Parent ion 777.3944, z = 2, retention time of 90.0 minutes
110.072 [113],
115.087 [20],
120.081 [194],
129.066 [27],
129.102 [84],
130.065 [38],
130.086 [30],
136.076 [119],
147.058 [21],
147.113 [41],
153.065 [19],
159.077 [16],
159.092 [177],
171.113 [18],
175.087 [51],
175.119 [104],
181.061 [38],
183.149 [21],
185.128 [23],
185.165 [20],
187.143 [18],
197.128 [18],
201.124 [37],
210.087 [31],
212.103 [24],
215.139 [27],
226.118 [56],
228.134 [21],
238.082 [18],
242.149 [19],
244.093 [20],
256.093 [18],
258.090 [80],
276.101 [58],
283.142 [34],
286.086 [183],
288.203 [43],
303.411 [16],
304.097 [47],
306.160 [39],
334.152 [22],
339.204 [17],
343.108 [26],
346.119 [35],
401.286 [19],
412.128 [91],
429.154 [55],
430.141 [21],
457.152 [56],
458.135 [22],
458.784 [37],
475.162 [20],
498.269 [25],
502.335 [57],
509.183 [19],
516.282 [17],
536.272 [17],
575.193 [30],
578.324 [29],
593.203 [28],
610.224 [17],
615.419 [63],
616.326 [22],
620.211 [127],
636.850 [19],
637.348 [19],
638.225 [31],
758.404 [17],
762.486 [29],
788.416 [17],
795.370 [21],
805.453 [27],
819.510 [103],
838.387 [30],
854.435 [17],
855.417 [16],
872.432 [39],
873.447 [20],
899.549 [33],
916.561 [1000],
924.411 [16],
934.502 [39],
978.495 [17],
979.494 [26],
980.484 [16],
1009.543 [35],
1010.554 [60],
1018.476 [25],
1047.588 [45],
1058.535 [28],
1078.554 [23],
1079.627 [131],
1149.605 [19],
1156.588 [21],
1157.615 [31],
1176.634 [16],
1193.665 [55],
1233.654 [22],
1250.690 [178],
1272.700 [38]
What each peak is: 175.119 is y1 | 288.203 is y2 | 401.286 is y3 | 502.335 is y4 | 615.419 is y5 | 762.486 is y6 | 819.510 is y7 | 916.561 is y8 | 458.784 is y8++ | 1079.627 is y9 | 1193.665 is y10 | 1250.690 is y11 | 304.097 is b2 | 475.162 is b4 | 638.225 is b5 | 1176.634 is y10-NH3 | 1233.654 is y11-NH3 | 286.086 is b2-H2O | 343.108 is b3-H2O | 457.152 is b4-H2O | 458.135 is b4-NH3 | 620.211 is b5-H2O | 276.101 is a2 | 187.143 is int LT-CO | 197.128 is int LT-H2O | 215.139 is int LT | 346.119 is int C[Propionamide]GN | 509.183 is int C[Propionamide]GNY | 516.282 is int PGFLT | 120.081 is immonium F | 136.076 is immonium Y
Ranking:
1) EC[Propionamide]GNYPGFLTILR | 99%
Monoisotopic mass: 1552.7708 Da; Precursor mass error: +2.2 ppm; Cleavages seen: 11 of 12; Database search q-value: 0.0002; Precursor neutral mass: 1552.774 Da; Order not fixed by the main ion series: E1-C2

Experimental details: Organism: Homo sapiens. Conditions of this sample: material: anti-Flag immunoprecipitate from whole-cell lysate; extract: Flag affinity pull-down, SDS-PAGE gel bands. For digestion, trypsin was used. Spectra from Q Exactive HF, fragmentation method HCD.